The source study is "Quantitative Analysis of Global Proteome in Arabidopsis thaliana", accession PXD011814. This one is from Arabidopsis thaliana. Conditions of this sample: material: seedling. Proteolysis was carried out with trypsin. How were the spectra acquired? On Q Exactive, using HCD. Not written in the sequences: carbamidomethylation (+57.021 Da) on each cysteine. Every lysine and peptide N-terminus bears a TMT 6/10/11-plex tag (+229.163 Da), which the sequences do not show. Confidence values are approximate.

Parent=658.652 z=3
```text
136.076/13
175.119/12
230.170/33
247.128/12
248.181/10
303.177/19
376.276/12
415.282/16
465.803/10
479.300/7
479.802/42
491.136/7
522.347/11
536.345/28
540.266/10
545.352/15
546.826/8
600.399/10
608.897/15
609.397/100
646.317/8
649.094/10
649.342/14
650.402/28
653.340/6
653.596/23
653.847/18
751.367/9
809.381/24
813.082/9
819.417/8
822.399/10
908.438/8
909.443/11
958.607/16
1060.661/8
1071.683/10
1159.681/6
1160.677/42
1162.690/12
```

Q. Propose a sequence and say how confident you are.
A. YM(+15.99)PGGAETIYEVDQR, probability 99%

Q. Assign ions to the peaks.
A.
136.08  imm Y
175.12  y1
230.17  tag ion
303.18  y2
540.27  b2
646.32  y5
751.37  b5
809.38  y6
822.40  b6